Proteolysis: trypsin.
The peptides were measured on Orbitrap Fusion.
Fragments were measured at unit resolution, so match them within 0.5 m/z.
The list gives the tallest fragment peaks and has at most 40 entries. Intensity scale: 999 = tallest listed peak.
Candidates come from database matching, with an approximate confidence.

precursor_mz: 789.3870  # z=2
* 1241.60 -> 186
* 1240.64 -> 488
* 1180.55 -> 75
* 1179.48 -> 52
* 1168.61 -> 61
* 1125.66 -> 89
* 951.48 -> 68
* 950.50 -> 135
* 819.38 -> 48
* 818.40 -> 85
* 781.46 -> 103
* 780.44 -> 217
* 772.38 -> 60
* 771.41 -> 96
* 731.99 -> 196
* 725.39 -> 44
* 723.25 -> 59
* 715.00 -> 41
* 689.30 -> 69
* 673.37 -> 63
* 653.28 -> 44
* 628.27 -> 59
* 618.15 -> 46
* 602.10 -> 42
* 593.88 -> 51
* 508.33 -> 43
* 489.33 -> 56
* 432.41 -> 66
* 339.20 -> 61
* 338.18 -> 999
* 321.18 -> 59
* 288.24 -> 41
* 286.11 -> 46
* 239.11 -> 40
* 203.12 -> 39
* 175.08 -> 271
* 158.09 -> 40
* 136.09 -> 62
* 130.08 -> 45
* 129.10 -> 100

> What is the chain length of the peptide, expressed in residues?
Peptide length = 13 residues.

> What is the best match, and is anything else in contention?
DQNNRPVTLSDYR 99%

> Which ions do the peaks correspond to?
y1 at 175.08 | y2 at 338.18 | y5 at 653.28 | y8 at 950.50 | y12++ at 731.99 | b5 at 628.27 | b6 at 725.39 | b10 at 1125.66 | b11 at 1240.64 | y1-NH3 at 158.09 | y2-NH3 at 321.18 | prec-H2O++ at 780.44 | imm(Y) at 136.09 | y8 M+1 at 951.48 | b11 M+1 at 1241.60

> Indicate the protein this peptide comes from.
Alkyl hydroperoxide reductase E (MSMEG_4320, A0R0A7), residues 15 to 27.

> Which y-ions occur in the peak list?
y1, y2, y5, y8 and y12.

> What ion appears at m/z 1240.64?
m/z 1240.64 is labelled b11, which refers to the first 11 residues (DQNNRPVTLSD), charge 1+.